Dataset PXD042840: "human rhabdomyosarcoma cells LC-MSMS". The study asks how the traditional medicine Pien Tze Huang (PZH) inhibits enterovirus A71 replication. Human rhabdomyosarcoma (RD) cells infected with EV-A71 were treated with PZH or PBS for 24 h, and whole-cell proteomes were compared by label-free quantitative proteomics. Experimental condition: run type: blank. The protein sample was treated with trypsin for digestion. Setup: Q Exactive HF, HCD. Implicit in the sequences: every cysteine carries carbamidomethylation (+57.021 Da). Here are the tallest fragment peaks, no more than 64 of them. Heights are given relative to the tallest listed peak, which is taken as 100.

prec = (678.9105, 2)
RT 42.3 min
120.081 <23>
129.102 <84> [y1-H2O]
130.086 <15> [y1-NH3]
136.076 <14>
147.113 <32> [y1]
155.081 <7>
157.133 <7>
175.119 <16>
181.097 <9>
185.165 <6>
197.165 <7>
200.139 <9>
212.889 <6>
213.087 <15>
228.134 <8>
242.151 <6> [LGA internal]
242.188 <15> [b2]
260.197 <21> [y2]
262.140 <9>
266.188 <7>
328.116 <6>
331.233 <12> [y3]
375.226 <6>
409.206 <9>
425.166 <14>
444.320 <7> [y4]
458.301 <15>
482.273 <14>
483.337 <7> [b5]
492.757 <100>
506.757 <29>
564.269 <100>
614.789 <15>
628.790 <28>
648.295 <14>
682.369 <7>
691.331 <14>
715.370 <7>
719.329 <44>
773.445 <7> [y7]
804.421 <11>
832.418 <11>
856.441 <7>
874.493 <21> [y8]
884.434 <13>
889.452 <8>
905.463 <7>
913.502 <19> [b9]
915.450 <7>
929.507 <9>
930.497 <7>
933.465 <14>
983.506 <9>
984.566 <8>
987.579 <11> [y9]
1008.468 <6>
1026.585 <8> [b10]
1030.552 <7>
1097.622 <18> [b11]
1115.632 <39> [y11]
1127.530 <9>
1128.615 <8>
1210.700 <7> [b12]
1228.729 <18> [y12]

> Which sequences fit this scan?
KLGALTAEEIALK [99%]